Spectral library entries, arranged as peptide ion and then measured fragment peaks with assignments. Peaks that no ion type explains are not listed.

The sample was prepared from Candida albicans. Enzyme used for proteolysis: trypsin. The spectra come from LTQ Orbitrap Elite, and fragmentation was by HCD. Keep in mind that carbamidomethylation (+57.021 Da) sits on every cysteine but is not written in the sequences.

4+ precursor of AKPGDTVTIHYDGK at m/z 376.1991
110.072 445 imm H
129.103 999 y(1)-H2O
130.087 250 y(1)-NH3
136.076 463 imm Y
147.114 458 y(1)
183.114 50 b(2)-NH3
200.141 88 b(2)
204.136 225 y(2)
270.109 202 internal PGD
310.147 128 y(5)²⁺
319.162 75 y(3)
352.200 60 internal TIH
371.158 51 internal PGDT
416.159 87 internal HYD
417.215 70 y(7)²⁺
482.228 100 y(4)
619.287 179 y(5)
833.423 56 y(7)
Estimated confidence: firm

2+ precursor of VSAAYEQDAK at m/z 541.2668
101.072 208 imm Q
102.056 247 imm E
129.103 999 y(1)-H2O
130.087 293 y(1)-NH3
136.076 729 imm Y
147.114 522 y(1)
159.114 159 a(2)
169.098 275 b(2)-H2O
187.109 185 b(2)
201.124 450 y(2)-NH3
218.151 174 y(2)
240.136 179 b(3)-H2O
532.265 247 precursor-H2O²⁺
753.333 149 y(6)
824.380 181 y(7)
864.385 401 b(8)
Estimated confidence: firm

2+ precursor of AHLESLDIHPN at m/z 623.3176
102.056 136 imm E
110.072 999 imm H
181.110 199 a(2)
209.105 821 b(2)
213.086 65 y(2)-NH3
230.115 437 y(2)
322.189 181 b(3)
367.173 65 y(3)
766.373 104 b(7)
1037.534 64 y(9)
Estimated confidence: firm

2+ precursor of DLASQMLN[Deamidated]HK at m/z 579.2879
101.072 72 imm Q
110.072 127 imm H
129.103 215 y(1)-H2O
130.087 113 y(1)-NH3
147.113 227 y(1)
159.076 39 internal AS
185.129 31 internal LA
201.124 999 a(2)
216.099 74 internal SQ
225.099 58 internal N[Deamidated]H-CO
229.119 491 b(2)
253.094 35 internal N[Deamidated]H
266.162 119 y(2)-H2O
284.173 436 y(2)
287.136 36 internal ASQ
300.158 105 b(3)
381.189 70 y(3)-H2O
399.200 153 y(3)
494.275 36 y(4)-H2O
512.286 58 y(4)
643.327 58 y(5)
840.408 46 y(7)-H2O
858.418 75 y(7)
911.444 47 y(8)-H2O
929.456 76 y(8)
Estimated confidence: firm